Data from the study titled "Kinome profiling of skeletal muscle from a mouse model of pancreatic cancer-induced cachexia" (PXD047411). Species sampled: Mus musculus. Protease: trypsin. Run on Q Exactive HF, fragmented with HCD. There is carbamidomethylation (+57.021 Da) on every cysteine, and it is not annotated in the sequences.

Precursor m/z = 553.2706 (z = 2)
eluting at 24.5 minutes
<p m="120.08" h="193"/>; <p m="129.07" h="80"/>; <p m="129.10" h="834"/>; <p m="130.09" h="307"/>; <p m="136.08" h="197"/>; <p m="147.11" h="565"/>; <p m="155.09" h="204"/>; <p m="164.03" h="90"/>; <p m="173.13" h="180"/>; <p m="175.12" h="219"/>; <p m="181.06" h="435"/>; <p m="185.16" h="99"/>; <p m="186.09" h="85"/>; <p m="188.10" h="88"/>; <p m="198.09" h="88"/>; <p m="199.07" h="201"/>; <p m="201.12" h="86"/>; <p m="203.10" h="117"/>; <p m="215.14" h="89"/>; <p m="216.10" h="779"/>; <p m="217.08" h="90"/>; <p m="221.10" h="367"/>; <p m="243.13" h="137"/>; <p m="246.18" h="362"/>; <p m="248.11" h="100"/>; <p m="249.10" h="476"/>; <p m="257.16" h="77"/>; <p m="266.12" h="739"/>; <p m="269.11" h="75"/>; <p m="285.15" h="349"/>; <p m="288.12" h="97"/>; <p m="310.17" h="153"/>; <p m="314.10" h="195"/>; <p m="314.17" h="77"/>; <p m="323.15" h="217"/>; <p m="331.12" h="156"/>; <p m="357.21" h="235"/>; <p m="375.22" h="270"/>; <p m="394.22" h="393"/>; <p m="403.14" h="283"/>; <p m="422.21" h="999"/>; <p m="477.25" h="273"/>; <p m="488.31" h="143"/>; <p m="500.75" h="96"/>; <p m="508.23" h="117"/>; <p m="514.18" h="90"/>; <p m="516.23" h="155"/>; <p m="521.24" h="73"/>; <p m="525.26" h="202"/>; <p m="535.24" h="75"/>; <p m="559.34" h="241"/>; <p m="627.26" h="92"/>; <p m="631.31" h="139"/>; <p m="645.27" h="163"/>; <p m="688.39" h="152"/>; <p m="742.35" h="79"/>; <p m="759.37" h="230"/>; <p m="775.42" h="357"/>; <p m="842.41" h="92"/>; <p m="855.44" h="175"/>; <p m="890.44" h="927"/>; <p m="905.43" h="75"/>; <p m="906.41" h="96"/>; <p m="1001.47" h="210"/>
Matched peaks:
147.11 → y1 +K
246.18 → y2 +V
375.22 → y3 +E
488.31 → y4 +I
559.34 → y5 +A
688.39 → y6 +E
775.42 → y7 +S
890.44 → y8 +D
216.10 → b2 +SQ
331.12 → b3 +D
129.10 → y1-H2O
130.09 → y1-NH3
357.21 → y3-H2O
1001.47 → y9-NH3
500.75 → y9-H2O²⁺
198.09 → b2-H2O
199.07 → b2-NH3
314.10 → b3-NH3
188.10 → a2
288.12 → internal-SEA
314.17 → internal-EAI
403.14 → internal-DSEA
Likeliest peptide: SQDSEAIEVK - confident, 99%
Monoisotopic mass: 1104.5299 Da
Mass error: -2.9 ppm
Share of listed intensity explained: 44%
Backbone bonds with an ion: 8 of 9
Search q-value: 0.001
Taxon: Mus musculus
Termini: one end was not made by the enzyme
Order taken from the database: S1-Q2